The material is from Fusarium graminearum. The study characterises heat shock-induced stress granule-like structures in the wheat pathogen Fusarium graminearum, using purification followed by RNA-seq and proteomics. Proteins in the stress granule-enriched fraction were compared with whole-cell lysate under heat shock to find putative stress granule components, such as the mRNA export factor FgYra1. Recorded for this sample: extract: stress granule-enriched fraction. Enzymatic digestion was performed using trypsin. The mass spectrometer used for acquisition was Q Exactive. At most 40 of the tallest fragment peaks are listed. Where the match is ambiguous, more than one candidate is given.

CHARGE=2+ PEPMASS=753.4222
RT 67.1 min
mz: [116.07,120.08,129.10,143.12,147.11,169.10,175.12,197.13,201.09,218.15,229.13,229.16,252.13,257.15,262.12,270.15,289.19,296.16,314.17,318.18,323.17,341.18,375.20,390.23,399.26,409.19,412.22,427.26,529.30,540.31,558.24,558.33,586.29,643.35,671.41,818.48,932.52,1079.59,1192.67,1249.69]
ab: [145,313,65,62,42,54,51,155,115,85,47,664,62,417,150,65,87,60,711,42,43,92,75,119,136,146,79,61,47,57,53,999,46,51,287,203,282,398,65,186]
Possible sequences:
  LE(+14.02)GLFNFLPATAAK: 90%
Modified residues: methylation on E2
Formula: C72H112N16O19
Explained intensity: 90%
Cleavages seen: 11 of 13
Observed mass: 1504.830 Da
Stretches of unproven order: L1-E2, P9-A10
Peak annotations: 147.11 -> y1+ +K, 218.15 -> y2+ +A, 289.19 -> y3+ +A, 390.23 -> y4+ +T, 558.33 -> y6+ +PA, 671.41 -> y7+ +L, 818.48 -> y8+ +F, 932.52 -> y9+ +N, 1079.59 -> y10+ +F, 1192.67 -> y11+ +L, 1249.69 -> y12+ +G, 257.15 -> b2+ +LE(+14.02), 314.17 -> b3+ +G, 427.26 -> b4+ +L, 129.10 -> y1-H2O+, 540.31 -> y6-H2O+, 296.16 -> b3-H2O+, 229.16 -> a2+, 399.26 -> a4+, 169.10 -> int. PA, 201.09 -> int. E(+14.02)G, 252.13 -> int. PAT-H2O, 262.12 -> int. FN, 270.15 -> int. PAT, 318.18 -> int. GLF, 341.18 -> int. PATA, 375.20 -> int. LFN, 409.19 -> int. FNF, 412.22 -> int. PATAA, 120.08 -> immonium F